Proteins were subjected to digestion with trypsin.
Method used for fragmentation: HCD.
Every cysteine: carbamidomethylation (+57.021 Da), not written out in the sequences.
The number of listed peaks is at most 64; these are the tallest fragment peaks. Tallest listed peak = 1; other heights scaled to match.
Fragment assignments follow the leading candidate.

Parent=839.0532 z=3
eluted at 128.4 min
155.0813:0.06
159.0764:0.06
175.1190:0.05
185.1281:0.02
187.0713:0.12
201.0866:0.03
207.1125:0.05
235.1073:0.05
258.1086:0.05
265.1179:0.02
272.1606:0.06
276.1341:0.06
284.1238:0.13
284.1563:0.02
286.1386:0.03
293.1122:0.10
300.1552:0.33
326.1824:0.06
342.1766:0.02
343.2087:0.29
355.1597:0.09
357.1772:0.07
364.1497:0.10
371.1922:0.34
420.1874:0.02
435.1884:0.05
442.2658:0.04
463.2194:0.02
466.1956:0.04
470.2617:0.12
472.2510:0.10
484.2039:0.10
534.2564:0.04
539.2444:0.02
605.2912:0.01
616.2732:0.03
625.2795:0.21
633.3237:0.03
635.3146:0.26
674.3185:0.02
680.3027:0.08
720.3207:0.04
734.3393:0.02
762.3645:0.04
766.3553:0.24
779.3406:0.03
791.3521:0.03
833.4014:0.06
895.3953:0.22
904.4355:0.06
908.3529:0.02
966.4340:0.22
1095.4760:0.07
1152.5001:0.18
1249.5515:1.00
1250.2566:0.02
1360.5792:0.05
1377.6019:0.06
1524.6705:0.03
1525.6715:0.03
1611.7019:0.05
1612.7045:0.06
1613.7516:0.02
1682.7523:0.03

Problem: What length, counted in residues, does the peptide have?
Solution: A total of 23 residues.

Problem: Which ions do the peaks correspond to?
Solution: 175.1190 is y1 | 343.2087 is y3 | 472.2510 is y4 | 635.3146 is y5 | 766.3553 is y6 | 895.3953 is y7 | 966.4340 is y8 | 1095.4760 is y9 | 1152.5001 is y10 | 1249.5515 is y11 | 625.2795 is y11(2+) | 1377.6019 is y12 | 1524.6705 is y13 | 1611.7019 is y14 | 1682.7523 is y15 | 187.0713 is b2 | 300.1552 is b3 | 371.1922 is b4 | 470.2617 is b5 | 633.3237 is b6 | 762.3645 is b7 | 833.4014 is b8 | 904.4355 is b9 | 326.1824 is y3-17 | 616.2732 is y11-18(2+) | 1360.5792 is y12-17 | 680.3027 is y12-18(2+) | 159.0764 is a2 | 272.1606 is a3 | 442.2658 is a5 | 155.0813 is internal PG | 185.1281 is internal AI | 201.0866 is internal EA | 207.1125 is internal SF-28 | 235.1073 is internal SF | 258.1086 is internal GEA | 265.1179 is internal YE-28 | 276.1341 is internal FQ | 284.1238 is internal PGE | 293.1122 is internal YE | 355.1597 is internal PGEA | 364.1497 is internal YEA | 435.1884 is internal YEAA | 463.2194 is internal AVYE | 484.2039 is internal PGEAE | 1525.6715 is y13 isotope | 1612.7045 is y14 isotope

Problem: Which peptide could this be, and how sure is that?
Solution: DAIAVYEAASFQPGEAEMYEPAR
Confidence: 99%

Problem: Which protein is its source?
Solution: Chemotaxis protein (Bd0663, Q6MQ24, Bdellovibrio bacteriovorus), residues 100 to 122.

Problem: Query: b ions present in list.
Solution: b2, b3, b4, b5, b6, b7, b8 and b9.